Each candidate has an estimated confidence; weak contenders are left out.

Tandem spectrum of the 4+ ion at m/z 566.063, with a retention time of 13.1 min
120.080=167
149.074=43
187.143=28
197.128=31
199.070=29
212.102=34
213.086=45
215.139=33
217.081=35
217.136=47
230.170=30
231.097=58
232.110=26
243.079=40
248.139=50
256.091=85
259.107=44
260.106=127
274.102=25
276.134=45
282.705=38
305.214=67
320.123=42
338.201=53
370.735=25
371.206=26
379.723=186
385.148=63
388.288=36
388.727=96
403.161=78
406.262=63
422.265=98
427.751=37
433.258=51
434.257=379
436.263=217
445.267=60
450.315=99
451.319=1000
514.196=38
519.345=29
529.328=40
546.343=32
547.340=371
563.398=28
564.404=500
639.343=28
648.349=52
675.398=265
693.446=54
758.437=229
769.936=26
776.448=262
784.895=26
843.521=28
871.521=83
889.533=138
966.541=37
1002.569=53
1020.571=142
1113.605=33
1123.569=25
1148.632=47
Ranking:
* [+304.2071]-EIQTLMQFGDTEIK[+304.2071], near certain, 99%
Molecular formula: C88[13C]14H167N19[15N]4O31S
Calculated monoisotopic mass: 2260.2270 Da
Intensity explained: 74%
Cleavages seen: 11 of 13
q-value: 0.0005
Source protein: Heat shock 70 kDa protein 12A (HSPA12A, O43301)
Residues: 641-654
Observed mass: 2260.223 Da
Order not fixed by the main ion series: G9-T11
Labelled peaks:
120.080=167 (imm. F)
149.074=43 (?)
187.143=28 (internal TL-CO)
197.128=31 (internal TL-H2O)
199.070=29 (internal DT-H2O)
212.102=34 (?)
213.086=45 (internal TE-H2O)
215.139=33 (internal TL)
217.081=35 (internal DT)
217.136=47 (?)
230.170=30 (?)
231.097=58 (internal TE)
232.110=26 (internal MQ-CO)
243.079=40 (?)
248.139=50 (internal QF-CO)
256.091=85 (internal GDT-H2O)
259.107=44 (?)
260.106=127 (internal MQ)
274.102=25 (internal GDT)
276.134=45 (internal QF)
282.705=38 (y2 2+)
305.214=67 (intact tag)
320.123=42 (internal FGD)
338.201=53 (?)
370.735=25 (?)
371.206=26 (?)
379.723=186 (?)
385.148=63 (?)
388.288=36 (?)
388.727=96 (?)
403.161=78 (?)
406.262=63 (a1)
422.265=98 (?)
427.751=37 (?)
433.258=51 (?)
434.257=379 (b1)
436.263=217 (?)
445.267=60 (?)
450.315=99 (?)
451.319=1000 (y1)
514.196=38 (?)
519.345=29 (a2)
529.328=40 (b2-H2O)
546.343=32 (?)
547.340=371 (b2)
563.398=28 (?)
564.404=500 (y2)
639.343=28 (?)
648.349=52 (?)
675.398=265 (b3)
693.446=54 (y3)
758.437=229 (b4-H2O)
769.936=26 (?)
776.448=262 (b4)
784.895=26 (?)
843.521=28 (?)
871.521=83 (b5-H2O)
889.533=138 (b5)
966.541=37 (y6)
1002.569=53 (b6-H2O)
1020.571=142 (b6)
1113.605=33 (y7)
1123.569=25 (?)
1148.632=47 (b7)

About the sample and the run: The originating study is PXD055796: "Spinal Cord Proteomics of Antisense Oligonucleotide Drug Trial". The material is from Homo sapiens. Conditions of this sample: run type: fraction series; material: spinal cord tissue; extract: high-pH reversed-phase peptide fraction; fraction: 87. Proteolysis was carried out with trypsin. MS/MS on Orbitrap Astral, fragmentation by HCD.